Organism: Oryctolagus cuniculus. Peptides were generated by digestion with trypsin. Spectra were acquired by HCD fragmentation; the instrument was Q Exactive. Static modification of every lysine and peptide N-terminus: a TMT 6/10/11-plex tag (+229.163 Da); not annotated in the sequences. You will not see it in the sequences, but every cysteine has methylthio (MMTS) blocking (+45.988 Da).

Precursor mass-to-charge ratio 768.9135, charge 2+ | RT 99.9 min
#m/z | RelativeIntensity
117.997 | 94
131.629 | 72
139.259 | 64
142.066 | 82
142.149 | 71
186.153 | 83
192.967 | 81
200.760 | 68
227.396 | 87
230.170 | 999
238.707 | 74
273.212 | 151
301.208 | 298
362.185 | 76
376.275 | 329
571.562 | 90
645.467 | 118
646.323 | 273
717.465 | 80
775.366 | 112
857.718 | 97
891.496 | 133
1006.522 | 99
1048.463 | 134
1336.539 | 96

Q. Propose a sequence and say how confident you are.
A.
  ATEDEGSELK - 99%

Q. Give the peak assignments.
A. {"376.275": "y1", "891.496": "y6", "1006.522": "y7", "301.208": "b1", "646.323": "b4", "775.366": "b5", "1048.463": "b8", "273.212": "a1", "230.170": "cleaved tag"}

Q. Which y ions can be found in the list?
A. y1, y6 and y7.

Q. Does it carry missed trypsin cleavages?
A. Zero missed sites.